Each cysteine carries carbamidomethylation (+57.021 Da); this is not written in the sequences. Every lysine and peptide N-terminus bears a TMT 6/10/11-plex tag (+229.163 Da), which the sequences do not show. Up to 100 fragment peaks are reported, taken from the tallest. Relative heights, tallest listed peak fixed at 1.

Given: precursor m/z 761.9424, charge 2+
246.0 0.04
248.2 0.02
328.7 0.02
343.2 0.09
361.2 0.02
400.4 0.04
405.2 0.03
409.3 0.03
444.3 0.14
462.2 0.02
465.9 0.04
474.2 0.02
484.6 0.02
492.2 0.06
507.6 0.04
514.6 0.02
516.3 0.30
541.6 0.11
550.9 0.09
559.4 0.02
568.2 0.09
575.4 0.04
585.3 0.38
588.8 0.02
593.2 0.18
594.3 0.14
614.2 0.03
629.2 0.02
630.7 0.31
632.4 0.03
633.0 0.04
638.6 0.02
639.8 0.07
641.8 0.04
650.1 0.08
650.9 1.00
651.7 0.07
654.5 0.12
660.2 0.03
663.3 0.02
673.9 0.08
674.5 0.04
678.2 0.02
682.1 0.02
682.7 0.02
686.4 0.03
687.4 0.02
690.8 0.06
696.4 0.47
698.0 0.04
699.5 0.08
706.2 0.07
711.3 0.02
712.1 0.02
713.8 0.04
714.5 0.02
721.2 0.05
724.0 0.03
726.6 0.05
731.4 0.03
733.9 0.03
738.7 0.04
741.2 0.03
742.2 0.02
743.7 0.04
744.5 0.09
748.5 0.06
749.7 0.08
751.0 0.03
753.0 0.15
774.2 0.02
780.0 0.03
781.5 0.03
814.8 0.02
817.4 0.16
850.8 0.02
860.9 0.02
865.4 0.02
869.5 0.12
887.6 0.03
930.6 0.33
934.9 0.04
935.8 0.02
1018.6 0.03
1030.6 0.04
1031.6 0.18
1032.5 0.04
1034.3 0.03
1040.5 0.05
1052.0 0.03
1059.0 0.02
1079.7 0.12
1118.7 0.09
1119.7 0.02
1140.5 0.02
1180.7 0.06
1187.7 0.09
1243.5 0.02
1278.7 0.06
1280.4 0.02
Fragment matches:
- 405.2: y3
- 492.2: y4
- 593.2: y5
- 869.5: y7
- 1079.7: y9
- 1180.7: y10
- 343.2: b1
- 444.3: b2
- 541.6: b3
- 654.5: b4
- 817.4: b5
- 930.6: b6
- 1031.6: b7
- 1118.7: b8
- 1278.7: b9
- 753.0: prec-H2O 2+
- 1032.5: b7 13C
- 1119.7: b8 13C
First choice: ITPIYLTSCLL (99%)
PTMs: only the fixed ones
Calculated mass: 1521.8679 Da
Matched intensity: 27%
Bonds covered: 9 of 10
From protein: Tenascin (PAPYR_951, A0ABQ8UT77)
Position in protein: 116-126
Precursor neutral mass: 1521.870 Da
Termini: one end was not made by the enzyme

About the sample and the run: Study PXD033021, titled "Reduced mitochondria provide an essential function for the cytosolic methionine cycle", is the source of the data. Organism: Paratrimastix pyriformis. Sample conditions: material: cells; tmt channels: differential centrifugation subcellular fractions (LOPIT). Peptides were produced with trypsin as the protease. Precursors were fragmented using CID; instrument: Orbitrap Fusion. Low-resolution MS/MS; allow 0.5 m/z on fragment masses.